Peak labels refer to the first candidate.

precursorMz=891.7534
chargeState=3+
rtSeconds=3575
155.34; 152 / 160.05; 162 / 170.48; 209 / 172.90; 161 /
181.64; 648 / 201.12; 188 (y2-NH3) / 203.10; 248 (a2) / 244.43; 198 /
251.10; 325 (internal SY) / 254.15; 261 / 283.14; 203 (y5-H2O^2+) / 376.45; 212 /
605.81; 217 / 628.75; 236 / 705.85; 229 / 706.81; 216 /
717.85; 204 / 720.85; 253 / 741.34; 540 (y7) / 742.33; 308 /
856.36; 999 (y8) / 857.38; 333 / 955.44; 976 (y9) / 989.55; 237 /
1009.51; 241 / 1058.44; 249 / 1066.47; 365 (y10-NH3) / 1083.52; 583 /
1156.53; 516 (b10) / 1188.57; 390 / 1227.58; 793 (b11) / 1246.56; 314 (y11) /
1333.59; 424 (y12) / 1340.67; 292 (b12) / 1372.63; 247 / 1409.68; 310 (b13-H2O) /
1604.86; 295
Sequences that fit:
1. TESNPLHMFVAISYQVDGTDSYAK: 90%
Mods: none | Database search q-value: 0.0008 | Protein match: Ceramide synthase LAG1 (LAG1, P38703) | Position in protein: 105-128 | Stretches of unproven order: T1-V10, Y14-Q15, G18-K24

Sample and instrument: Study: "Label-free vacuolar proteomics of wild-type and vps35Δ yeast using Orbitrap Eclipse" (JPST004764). This sample is of Saccharomyces cerevisiae origin. Recorded for this sample: strain: BY4741; material: isolated vacuoles; genotype: vps35 deletion; time: stationary phase. The protein sample was treated with trypsin for digestion. The peptide ions were fragmented by HCD; the mass spectrometer was Orbitrap Eclipse.